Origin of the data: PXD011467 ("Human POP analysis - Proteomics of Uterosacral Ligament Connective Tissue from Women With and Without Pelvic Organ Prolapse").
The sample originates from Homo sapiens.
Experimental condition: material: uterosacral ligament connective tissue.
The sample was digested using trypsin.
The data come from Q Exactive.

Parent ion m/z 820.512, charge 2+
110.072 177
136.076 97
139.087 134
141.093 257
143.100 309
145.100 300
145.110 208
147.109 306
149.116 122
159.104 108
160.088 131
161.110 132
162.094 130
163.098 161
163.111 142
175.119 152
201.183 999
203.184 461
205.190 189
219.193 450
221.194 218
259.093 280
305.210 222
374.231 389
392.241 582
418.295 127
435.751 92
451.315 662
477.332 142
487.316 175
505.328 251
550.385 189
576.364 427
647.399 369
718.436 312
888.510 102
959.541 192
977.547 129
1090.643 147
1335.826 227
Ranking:
1) [iTRAQ8plex]-SIAAATSALVK[iTRAQ8plex]	99%
Modified residues: an iTRAQ 8-plex tag on the N-terminus and an iTRAQ 8-plex tag on K11; Calculated monoisotopic mass: 1639.0130 Da; Intensity explained: 38%
Explained peaks:
- 451.315: y1
- 550.385: y2
- 392.241: b1
- 505.328: b2
- 576.364: b3
- 647.399: b4
- 718.436: b5
- 977.547: b8
- 1090.643: b9
- 487.316: b2-H2O
- 888.510: b7-H2O
- 959.541: b8-H2O
- 477.332: a2
- 305.210: whole tag